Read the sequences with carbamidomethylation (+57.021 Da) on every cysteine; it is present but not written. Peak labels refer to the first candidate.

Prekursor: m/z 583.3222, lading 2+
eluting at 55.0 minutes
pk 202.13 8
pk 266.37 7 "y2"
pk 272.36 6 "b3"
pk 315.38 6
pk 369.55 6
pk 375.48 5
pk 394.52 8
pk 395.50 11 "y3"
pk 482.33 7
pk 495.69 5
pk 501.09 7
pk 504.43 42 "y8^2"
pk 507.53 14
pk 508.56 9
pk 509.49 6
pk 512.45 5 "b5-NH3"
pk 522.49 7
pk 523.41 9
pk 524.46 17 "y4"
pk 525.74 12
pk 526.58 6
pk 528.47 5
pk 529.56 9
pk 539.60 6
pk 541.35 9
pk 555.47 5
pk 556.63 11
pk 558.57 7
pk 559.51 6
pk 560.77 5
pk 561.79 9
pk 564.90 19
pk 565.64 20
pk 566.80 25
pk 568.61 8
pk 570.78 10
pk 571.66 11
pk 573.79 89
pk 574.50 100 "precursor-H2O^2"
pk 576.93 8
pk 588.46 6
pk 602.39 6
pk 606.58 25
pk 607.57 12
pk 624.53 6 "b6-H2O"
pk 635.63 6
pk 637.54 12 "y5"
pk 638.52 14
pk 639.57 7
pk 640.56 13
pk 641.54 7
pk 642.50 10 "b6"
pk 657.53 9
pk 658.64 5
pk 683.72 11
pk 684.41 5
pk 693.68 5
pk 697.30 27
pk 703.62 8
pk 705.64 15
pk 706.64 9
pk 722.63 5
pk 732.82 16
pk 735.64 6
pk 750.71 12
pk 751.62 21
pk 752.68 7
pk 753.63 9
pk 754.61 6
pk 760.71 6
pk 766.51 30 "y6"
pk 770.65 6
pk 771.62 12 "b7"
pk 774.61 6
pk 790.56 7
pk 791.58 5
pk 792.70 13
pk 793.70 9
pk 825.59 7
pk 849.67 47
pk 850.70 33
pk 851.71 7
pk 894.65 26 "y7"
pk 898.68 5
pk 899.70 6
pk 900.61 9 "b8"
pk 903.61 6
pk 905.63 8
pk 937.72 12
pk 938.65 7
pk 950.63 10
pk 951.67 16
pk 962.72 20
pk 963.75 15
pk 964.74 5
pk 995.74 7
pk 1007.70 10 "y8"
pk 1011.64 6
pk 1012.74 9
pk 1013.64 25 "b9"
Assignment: SALQELEELK[Label:13C(6)]
Reliability: near certain
PTMs: a heavy SILAC label on K10 | Precursor error: -3.0 ppm | Cleavages seen: 8 of 9 | Source protein: Cell division cycle protein 27 homolog (CDC27, P30260) | Location: 721-730 | Species: Homo sapiens | Observed mass: 1164.630 Da | Residues whose order the peaks leave open: S1-A2

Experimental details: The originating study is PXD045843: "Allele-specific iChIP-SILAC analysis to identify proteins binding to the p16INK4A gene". Sample from Homo sapiens. The sample: strain: HCT116; material: cells; treatment: anti-FLAG immunoprecipitation (iChIP of p16INK4A locus). Cleavage enzyme: trypsin. Fragmentation was carried out by CID, with LTQ Orbitrap Velos as the instrument. Low-resolution MS/MS; allow 0.5 m/z on fragment masses.